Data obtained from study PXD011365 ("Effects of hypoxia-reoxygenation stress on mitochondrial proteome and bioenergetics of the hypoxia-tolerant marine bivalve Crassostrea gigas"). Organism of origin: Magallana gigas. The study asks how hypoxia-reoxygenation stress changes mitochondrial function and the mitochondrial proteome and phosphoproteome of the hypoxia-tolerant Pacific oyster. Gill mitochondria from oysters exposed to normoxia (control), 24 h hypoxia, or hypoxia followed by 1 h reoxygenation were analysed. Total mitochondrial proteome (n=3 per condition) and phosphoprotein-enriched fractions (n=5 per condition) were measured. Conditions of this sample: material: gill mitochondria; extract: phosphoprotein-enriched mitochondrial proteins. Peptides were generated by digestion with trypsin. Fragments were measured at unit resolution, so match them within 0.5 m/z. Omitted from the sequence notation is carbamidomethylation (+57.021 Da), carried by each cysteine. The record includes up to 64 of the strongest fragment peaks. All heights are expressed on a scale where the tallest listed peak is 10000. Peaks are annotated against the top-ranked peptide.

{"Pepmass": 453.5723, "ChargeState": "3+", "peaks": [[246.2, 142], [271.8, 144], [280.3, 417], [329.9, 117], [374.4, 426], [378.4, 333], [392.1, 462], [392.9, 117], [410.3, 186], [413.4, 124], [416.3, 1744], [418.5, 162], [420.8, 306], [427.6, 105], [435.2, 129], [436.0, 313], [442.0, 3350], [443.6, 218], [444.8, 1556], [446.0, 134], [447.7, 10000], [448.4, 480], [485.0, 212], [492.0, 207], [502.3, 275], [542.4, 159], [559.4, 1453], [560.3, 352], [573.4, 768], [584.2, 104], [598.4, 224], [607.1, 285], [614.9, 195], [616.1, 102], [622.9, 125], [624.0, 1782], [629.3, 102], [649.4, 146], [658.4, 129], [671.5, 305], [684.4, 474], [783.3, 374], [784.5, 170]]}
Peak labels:
y3+	374.4
y4+	502.3
y5+	559.4
y5++	280.3
b6-NH3+	684.4
parent-H2O+++	447.7
y5+ isotope	560.3
Ranking:
- QLSKDEVGQQAR: 0.99
Mods: none
Elemental formula: C55H95N19O21
Calculated monoisotopic mass: 1357.6950 Da
Precursor error: +0.1 ppm
Intensity explained: 46%
Bonds covered: 3 of 11
Residues whose order the peaks leave open: Q1-V7, Q10-R12